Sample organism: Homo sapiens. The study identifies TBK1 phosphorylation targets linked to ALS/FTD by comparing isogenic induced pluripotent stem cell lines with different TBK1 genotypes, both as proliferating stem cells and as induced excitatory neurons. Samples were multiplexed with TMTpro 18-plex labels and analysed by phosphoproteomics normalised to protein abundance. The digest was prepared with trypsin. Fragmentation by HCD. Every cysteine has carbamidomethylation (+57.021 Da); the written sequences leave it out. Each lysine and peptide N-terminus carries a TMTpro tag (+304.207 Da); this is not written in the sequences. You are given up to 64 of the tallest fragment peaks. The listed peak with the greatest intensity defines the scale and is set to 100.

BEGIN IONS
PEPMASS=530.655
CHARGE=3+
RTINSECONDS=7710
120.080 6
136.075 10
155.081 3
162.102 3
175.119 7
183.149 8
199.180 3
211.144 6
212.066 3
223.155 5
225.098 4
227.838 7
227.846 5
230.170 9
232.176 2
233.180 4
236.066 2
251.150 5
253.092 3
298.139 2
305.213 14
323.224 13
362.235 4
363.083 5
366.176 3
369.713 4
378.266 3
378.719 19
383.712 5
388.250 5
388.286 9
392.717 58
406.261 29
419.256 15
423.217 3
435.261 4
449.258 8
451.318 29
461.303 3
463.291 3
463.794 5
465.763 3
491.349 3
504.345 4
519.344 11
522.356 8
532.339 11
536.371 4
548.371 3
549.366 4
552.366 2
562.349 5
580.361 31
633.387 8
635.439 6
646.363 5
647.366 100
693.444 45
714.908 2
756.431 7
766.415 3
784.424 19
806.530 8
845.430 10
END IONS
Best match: NEVHLEIK 0.50; or NEVHLIEK 0.45
Two adjacent residues could be the other way round.
Peak identities for the leading candidate: 647.366 = b3, 392.717 = b4^2, 693.444 = y3, 451.318 = y1, 784.424 = b4, 419.256 = b1, 305.213 = cleaved tag, 806.530 = y4, 449.258 = b5^2, 756.431 = a4, 223.155 = int(HL-CO), 251.150 = int(HL), 383.712 = b4-H2O^2, 766.415 = b4-H2O, 463.291 = y5-H2O^2, 366.176 = int(EVH)